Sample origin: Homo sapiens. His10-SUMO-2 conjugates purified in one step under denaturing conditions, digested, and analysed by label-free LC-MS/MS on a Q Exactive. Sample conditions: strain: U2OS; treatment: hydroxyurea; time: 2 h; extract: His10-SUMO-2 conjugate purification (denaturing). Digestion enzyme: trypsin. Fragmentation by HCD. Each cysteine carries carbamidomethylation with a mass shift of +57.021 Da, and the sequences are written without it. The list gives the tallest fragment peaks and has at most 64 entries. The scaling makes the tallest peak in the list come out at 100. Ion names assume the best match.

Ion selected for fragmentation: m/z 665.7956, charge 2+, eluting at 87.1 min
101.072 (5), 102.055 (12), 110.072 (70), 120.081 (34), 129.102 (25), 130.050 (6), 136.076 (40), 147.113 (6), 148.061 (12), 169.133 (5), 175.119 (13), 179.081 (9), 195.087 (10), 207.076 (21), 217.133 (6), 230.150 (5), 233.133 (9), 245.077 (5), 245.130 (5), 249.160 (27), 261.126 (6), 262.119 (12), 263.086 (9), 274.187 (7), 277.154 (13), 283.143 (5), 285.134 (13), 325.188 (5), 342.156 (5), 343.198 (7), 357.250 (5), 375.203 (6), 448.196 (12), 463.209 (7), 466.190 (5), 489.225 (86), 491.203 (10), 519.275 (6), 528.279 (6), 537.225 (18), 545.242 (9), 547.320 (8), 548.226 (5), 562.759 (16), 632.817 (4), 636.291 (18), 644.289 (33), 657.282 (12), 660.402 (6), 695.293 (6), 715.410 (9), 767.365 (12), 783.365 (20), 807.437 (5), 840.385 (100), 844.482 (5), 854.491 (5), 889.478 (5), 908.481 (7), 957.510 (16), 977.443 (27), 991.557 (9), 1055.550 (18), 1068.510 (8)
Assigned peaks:
- y1, 175.119
- y3, 466.190
- y4, 537.225
- y5, 636.291
- y6, 783.365
- y7, 840.385
- y8, 977.443
- y8^2+, 489.225
- y9^2+, 562.759
- b1, 207.076
- b3, 491.203
- b4, 548.226
- b5, 695.293
- a1, 179.081
- a3, 463.209
- prec-NH3^2+, 657.282
- internal-HG, 195.087
- internal-FH, 285.134
- internal-FHG, 342.156
- internal-GFVA, 375.203
- imm. H, 110.072
- imm. F, 120.081
- imm. Y, 136.076
Match: [Carbamyl]-YFHGFVAMCR
Estimated probability: 99%
Other contenders: none close
Mods: carbamylation on the N-terminus; Elemental formula: C60H83N17O14S2; Theoretical neutral mass: 1329.5747 Da; Precursor error: +1.5 ppm; Matched intensity: 59%; Cleavages seen: 8 of 9